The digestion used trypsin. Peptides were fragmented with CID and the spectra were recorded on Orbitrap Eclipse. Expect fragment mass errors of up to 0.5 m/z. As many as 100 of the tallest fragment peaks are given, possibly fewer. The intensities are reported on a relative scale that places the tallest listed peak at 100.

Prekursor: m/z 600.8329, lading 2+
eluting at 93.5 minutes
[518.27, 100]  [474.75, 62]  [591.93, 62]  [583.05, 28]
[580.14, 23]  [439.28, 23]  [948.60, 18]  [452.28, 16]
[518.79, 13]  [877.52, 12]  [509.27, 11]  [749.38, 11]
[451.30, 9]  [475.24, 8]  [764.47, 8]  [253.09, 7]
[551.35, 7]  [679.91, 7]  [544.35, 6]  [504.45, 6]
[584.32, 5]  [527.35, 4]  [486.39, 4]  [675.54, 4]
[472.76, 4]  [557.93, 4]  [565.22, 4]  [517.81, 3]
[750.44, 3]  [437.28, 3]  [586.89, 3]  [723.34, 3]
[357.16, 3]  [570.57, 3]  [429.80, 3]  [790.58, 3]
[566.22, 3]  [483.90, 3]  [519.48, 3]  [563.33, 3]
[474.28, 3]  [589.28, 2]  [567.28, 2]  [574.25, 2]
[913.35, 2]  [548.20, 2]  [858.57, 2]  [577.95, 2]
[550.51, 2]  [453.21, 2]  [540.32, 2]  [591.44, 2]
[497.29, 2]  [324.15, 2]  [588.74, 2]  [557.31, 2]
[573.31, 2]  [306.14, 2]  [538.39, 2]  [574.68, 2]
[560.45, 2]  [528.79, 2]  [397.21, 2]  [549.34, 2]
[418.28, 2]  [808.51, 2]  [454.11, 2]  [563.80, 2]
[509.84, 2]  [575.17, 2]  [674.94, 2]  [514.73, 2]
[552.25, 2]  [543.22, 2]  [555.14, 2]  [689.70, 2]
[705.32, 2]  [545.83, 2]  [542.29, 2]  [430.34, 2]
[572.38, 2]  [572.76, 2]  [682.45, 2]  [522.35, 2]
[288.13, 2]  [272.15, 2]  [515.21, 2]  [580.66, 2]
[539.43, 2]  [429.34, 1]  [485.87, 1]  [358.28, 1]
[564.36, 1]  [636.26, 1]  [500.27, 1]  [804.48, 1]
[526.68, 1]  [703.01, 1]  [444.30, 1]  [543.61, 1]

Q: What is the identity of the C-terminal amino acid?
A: F (phenylalanine).

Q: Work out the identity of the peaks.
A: 253.09 [y2]; 324.15 [y3]; 437.28 [y4]; 452.28 [b1]; 453.21 [b1 isotope]; 565.22 [y6]; 591.93 [parent-H2O++]; 749.38 [y8]; 750.44 [y8 isotope]; 764.47 [b5]; 877.52 [b6]; 948.60 [b7]

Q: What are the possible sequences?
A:
1) (+304.21)-FPSGALASF 0.99

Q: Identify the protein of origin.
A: Oxidoreductase (KY5_6929, A0A291QK96), residues 274 to 282.

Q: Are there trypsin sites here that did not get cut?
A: Count: 0.

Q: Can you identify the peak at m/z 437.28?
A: m/z 437.28 represents y4, namely the last 4 residues (LASF), charge 1+.

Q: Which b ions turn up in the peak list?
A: b1, b5, b6 and b7.